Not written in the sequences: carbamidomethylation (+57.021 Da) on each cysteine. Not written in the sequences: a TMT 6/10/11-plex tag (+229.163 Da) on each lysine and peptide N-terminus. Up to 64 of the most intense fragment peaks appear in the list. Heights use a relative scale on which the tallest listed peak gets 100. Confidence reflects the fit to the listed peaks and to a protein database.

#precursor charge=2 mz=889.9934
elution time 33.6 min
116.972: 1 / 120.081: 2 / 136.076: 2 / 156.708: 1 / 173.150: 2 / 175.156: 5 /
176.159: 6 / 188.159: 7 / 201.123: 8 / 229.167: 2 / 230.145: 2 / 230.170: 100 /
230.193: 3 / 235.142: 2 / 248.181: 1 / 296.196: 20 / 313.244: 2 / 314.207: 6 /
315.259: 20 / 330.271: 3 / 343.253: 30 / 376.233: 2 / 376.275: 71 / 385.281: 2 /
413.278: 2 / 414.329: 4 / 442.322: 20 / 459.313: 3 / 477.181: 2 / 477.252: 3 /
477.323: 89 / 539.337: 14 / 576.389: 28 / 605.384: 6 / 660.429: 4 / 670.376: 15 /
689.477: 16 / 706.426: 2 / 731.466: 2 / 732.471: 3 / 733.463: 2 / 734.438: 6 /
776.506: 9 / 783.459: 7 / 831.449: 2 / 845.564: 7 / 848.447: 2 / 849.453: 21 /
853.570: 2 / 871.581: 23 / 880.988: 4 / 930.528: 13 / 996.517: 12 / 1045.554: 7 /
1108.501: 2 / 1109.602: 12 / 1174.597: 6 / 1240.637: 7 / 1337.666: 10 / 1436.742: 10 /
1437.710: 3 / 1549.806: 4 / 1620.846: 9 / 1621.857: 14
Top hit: IVYEDFLMYK (0.99)
Monoisotopic mass: 1777.9730 Da; Intensity explained: 56%; Backbone bonds with an ion: 9 of 9; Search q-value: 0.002; From protein: Cathepsin B (CTSB, P43233); Species: Gallus gallus; Measured neutral mass: 1777.972 Da
Peaks accounted for: 120.08 is imm F; 136.08 is imm Y; 230.17 is cleaved tag; 315.26 is a1; 343.25 is b1; 376.28 is y1; 414.33 is a2; 442.32 is b2; 539.34 is y2; 605.38 is b3; 670.38 is y3; 783.46 is y4; 831.45 is b5-H2O; 849.45 is b5; 880.99 is prec-H2O^2; 930.53 is y5; 996.52 is b6; 1045.55 is y6; 1109.60 is b7; 1174.60 is y7; 1240.64 is b8; 1337.67 is y8; 1436.74 is y9

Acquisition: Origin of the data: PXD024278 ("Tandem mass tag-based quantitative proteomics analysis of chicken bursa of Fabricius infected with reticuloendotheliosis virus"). This one is from Gallus gallus. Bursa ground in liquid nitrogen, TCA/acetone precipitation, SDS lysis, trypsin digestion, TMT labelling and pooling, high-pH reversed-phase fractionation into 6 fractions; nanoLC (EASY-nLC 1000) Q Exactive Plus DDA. The sample: strain: specific-pathogen-free chicken; material: bursa of Fabricius; fraction: 5. The digestion used trypsin. Acquisition: HCD on Q Exactive Plus.